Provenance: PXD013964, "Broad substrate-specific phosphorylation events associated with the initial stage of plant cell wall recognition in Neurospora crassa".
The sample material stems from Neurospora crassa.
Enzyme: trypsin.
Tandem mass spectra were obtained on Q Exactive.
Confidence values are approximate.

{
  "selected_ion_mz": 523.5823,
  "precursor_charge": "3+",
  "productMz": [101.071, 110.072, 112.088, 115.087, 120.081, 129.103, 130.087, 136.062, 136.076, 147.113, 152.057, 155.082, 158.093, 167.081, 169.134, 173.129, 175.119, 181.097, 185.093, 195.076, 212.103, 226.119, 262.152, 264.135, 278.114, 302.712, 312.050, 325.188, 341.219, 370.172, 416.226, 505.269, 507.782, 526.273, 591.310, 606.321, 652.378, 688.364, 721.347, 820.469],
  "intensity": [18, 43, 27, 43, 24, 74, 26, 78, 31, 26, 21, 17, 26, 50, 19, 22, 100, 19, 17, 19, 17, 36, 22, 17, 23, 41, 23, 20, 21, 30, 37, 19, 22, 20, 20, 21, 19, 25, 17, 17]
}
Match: T[Phospho]QSAPVLADTTQTR
Estimated probability: 70%
Alternative assignments: TQS[Phospho]APVLADTTQTR 15%
These differ only in where the modification sits.
Organism: Neurospora crassa
Ion assignments, assuming the first:
175.119 y(1)+
370.172 b(4)-H3PO4+
112.088 immonium R-NH3
158.093 y(1)-NH3+
606.321 y(5)+
505.269 y(4)+
101.071 immonium Q
721.347 y(6)+
212.103 b(2)-H3PO4+